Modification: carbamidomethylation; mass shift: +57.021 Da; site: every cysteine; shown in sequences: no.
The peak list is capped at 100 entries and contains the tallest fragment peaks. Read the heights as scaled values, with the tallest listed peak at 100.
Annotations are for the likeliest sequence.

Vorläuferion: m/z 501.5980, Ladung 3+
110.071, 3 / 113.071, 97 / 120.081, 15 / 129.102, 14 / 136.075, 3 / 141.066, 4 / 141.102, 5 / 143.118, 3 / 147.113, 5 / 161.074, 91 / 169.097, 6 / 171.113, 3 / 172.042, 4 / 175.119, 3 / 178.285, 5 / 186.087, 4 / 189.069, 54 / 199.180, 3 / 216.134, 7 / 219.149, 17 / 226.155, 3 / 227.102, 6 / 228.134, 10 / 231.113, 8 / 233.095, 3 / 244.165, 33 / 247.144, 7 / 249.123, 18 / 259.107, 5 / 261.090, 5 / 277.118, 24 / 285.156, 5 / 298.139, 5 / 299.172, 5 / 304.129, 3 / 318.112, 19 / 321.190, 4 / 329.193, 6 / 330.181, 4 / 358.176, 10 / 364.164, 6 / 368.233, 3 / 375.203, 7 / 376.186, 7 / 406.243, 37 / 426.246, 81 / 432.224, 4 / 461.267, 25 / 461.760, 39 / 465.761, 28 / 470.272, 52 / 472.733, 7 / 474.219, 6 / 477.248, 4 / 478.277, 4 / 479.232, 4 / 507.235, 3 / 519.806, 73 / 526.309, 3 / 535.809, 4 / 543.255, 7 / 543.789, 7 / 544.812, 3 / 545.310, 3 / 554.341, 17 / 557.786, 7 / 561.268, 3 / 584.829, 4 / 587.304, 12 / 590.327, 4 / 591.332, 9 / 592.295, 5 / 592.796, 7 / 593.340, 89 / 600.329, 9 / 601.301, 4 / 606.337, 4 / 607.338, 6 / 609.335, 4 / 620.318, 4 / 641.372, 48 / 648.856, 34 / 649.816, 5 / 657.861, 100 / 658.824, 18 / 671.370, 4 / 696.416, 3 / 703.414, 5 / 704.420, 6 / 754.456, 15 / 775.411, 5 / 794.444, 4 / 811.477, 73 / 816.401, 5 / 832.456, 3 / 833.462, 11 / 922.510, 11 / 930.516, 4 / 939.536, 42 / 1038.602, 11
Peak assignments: 329.193 [y3+ +GRP]; 426.246 [y4+ +P]; 554.341 [y5+ +K]; 641.372 [y6+ +S]; 321.190 [y6++]; 754.456 [y7+ +L]; 811.477 [y8+ +G]; 406.243 [y8++]; 939.536 [y9+ +Q]; 470.272 [y9++]; 1038.602 [y10+ +V]; 519.806 [y10++]; 593.340 [y11++ +F]; 657.861 [y12++ +E]; 189.069 [b2+ +GM]; 318.112 [b3+ +E]; 794.444 [y8-NH3+]; 922.510 [y9-NH3+]; 461.267 [y9-H2O++]; 461.760 [y9-NH3++]; 584.829 [y11-NH3++]; 648.856 [y12-H2O++]; 161.074 [a2+]; 143.118 [int. GL-CO]; 171.113 [int. GL]; 186.087 [int. QG]; 216.134 [int. SK]; 219.149 [int. FV-CO]; 226.155 [int. KP]; 228.134 [int. VQ]; 233.095 [int. ME-CO]; 247.144 [int. FV]; 249.123 [int. EF-CO]; 259.107 [int. EF-H2O]; 261.090 [int. ME]; 277.118 [int. EF]; 285.156 [int. VQG]; 299.172 [int. QGL]; 358.176 [int. EFV-H2O]; 375.203 [int. FVQ]; 376.186 [int. EFV]; 432.224 [int. FVQG]; 120.081 [imm F]
Best hit: GMEFVQGLSKPGRP [0.99]
Modified residues: none
Chemical formula: C66H107N19O19S
Precursor error: +0.7 ppm
Bond coverage: 10 of 13
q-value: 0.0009
Protein match: E3 ubiquitin-protein ligase RNF213 (RNF213, Q63HN8)
Precursor neutral mass: 1501.772 Da

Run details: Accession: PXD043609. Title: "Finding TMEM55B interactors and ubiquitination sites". Organism of origin: Homo sapiens. Conditions of this sample: strain: U2OS; material: cells; genotype: overexpression of TMEM55B-GFP; extract: GFP immunoprecipitation, gel bands. Digestion was done with trypsin. Tandem mass spectra were obtained on Orbitrap Fusion Lumos by means of HCD fragmentation.